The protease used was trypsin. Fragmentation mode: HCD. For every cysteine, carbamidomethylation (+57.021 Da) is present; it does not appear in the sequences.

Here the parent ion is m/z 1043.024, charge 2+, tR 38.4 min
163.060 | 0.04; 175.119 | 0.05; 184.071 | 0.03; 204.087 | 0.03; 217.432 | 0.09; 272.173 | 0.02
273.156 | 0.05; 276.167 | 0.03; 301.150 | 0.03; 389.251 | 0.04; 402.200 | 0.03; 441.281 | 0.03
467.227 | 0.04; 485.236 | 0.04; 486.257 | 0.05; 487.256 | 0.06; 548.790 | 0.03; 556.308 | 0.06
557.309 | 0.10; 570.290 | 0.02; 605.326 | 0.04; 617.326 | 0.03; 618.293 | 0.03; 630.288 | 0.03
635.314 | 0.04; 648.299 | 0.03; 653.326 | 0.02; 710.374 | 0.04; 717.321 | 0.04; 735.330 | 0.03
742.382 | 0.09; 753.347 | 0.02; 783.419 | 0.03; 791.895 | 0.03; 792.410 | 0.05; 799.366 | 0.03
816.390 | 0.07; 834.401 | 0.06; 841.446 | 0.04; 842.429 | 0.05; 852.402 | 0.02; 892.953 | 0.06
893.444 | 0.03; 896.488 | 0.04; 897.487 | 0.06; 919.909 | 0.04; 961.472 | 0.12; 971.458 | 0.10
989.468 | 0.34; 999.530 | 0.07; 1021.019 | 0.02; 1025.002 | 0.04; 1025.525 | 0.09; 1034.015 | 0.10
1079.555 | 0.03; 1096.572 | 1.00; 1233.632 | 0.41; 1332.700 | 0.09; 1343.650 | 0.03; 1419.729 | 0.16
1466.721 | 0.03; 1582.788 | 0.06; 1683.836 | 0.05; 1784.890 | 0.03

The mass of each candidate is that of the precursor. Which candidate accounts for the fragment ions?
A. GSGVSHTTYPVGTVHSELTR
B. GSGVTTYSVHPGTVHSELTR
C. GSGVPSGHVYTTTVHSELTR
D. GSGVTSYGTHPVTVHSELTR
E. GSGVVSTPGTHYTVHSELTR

GSGVTTYSVHPGTVHSELTR, choice B. b and y ions matched in the spectrum: 11 for A, 26 for B, 11 for C, 13 for D and 11 for E.

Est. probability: 0.99
Ions assigned:
y1	175.119
y2	276.167
y3	389.251
y5	605.326
y6	742.382
y7	841.446
y9	999.530
y10	1096.572
y10++	548.790
y11	1233.632
y11++	617.326
y12	1332.700
y13	1419.729
y13++	710.374
y14	1582.788
y14++	791.895
y15	1683.836
y15++	842.429
y16	1784.890
y16++	892.953
b4	301.150
b5	402.200
b8	753.347
b9	852.402
b10	989.468
b14	1343.650
y10-NH3	1079.555
b3-H2O	184.071
b6-H2O	485.236
b7-H2O	648.299
b8-H2O	735.330
b9-H2O	834.401
b10-H2O	971.458
a4	273.156
a10	961.472
precursor-H2O++	1034.015
int. HSEL	467.227